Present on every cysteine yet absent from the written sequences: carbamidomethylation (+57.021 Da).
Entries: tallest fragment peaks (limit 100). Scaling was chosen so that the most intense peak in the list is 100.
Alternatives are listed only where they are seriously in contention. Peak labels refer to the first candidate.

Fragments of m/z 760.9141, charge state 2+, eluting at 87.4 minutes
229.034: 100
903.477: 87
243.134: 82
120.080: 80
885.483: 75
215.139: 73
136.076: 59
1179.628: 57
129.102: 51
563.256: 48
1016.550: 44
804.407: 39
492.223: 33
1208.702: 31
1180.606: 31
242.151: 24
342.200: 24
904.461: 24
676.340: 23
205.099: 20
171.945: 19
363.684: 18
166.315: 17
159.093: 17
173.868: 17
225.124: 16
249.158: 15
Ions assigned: {"492.223": "y4", "563.256": "y5 +A", "676.340": "y6 +I", "804.407": "y7 +Q", "903.477": "y8 +V", "1016.550": "y9 +L", "1179.628": "y10 +Y", "243.134": "b2 +EL", "342.200": "b3 +V", "129.102": "y1-H2O", "225.124": "b2-H2O", "215.139": "a2", "242.151": "internal QI", "136.076": "Y immonium"}
Matches:
- ELVYLVQIACQGK, probability 90%
Formula: C68H113N17O20S
From protein: Rho GTPase-activating protein 32 (ARHGAP32, A7KAX9)
Location: 153-165
Neutral mass: 1519.814 Da
Order not fixed by the main ion series: E1-L2, C10-K13

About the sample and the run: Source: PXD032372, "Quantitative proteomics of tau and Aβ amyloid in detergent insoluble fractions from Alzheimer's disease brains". The sample material stems from Homo sapiens. Sample details: material: frontal cortex; clinical group: Alzheimer's disease. Digested with trypsin. Mass spectrometer: Orbitrap Eclipse. Fragmentation method: HCD.